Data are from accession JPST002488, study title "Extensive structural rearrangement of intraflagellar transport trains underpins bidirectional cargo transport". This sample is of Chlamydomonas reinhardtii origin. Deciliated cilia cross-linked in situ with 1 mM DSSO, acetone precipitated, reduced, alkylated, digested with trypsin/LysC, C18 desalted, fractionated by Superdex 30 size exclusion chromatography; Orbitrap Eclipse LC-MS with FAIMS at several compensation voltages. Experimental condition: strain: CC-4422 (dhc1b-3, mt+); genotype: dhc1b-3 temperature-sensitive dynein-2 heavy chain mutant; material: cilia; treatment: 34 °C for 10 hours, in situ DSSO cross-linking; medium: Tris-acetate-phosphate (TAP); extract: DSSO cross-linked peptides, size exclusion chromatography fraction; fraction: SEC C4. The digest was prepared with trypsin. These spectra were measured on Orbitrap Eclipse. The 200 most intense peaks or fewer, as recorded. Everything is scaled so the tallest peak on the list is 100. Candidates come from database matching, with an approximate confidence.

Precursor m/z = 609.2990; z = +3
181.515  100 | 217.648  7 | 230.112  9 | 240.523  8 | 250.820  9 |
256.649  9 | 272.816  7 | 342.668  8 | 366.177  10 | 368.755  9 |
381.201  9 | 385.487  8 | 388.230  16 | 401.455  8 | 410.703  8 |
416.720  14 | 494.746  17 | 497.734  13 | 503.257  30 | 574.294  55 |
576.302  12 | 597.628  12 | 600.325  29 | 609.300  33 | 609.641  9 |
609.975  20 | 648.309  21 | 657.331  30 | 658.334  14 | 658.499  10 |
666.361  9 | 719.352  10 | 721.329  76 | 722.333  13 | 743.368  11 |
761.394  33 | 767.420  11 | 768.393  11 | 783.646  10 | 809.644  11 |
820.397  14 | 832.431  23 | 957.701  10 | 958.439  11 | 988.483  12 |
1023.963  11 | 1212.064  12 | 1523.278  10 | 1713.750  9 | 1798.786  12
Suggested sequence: LHDPQGLASSVM(ox)ADAAAR
How sure: 99%
PTMs: oxidation on M12
Monoisotopic mass: 1824.8788 Da
Bonds covered: 9 of 17
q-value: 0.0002
Source protein: Cyclic nucleotide-binding domain-containing protein (CHLRE_07g354650v5, A0A2K3DLJ1)
Measured neutral mass: 1824.875 Da
Order taken from the database: L1-D3, P4-G6, A15-R18
Fragment ions: 721.329 y7+, 574.294 y6+, 609.300 precursor+++, 761.394 b7+, 657.331 y7-CH4SO+, 503.257 y5+, 832.431 b8+, 648.309 b6+, 494.746 b10-H2O++, 388.230 y4+, 820.397 y8+, 416.720 b8++, 658.334 y7-CH4SO+ isotope, 497.734 y10++, 722.333 y7+ isotope, 988.483 b10-H2O+, 366.177 b3+, 381.201 b7++, 410.703 y8++